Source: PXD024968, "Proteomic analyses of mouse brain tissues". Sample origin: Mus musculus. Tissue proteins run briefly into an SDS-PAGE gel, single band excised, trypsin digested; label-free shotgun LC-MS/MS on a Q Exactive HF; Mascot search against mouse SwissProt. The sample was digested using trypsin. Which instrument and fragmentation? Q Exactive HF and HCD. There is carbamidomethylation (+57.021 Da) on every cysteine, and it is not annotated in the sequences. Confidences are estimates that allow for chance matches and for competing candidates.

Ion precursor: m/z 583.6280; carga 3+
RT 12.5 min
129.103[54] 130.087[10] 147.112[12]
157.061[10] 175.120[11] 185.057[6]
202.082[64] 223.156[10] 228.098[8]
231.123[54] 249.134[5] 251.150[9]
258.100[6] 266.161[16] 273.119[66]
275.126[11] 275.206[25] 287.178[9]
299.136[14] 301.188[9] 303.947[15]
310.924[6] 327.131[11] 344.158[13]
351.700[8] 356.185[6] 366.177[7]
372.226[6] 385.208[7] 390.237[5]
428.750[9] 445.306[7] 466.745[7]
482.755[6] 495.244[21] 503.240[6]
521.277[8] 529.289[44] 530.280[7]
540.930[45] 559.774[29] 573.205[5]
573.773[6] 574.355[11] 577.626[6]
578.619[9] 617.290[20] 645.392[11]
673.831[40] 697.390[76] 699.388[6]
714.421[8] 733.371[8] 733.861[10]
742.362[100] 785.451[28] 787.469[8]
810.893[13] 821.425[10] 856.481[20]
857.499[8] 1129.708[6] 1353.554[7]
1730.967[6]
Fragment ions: 175.120 -> y1 +R; 287.178 -> y4 2+ +ERI; 351.700 -> y5 2+ +E; 466.745 -> y7 2+ +TE; 559.774 -> y9 2+ +GE; 617.290 -> y10 2+ +D; 673.831 -> y11 2+ +L; 742.362 -> y12 2+ +H; 495.244 -> y12 3+; 810.893 -> y13 2+ +H; 540.930 -> y13 3+; 266.161 -> b2 +KH; 249.134 -> b2-NH3; 385.208 -> b3-H2O; 577.626 -> prec-H2O 3+; 366.177 -> int HLD; 503.240 -> int HHLD
Possible sequences: {"KHHLDGETEEERIR": 0.99}
Elemental formula: C72H117N25O26
Calculated mass: 1747.8602 Da
Error: +1.1 ppm
Intensity explained: 32%
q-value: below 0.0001
Neutral mass: 1747.862 Da
Residues the ladder does not order: G6-E7, T8-E9, E11-I13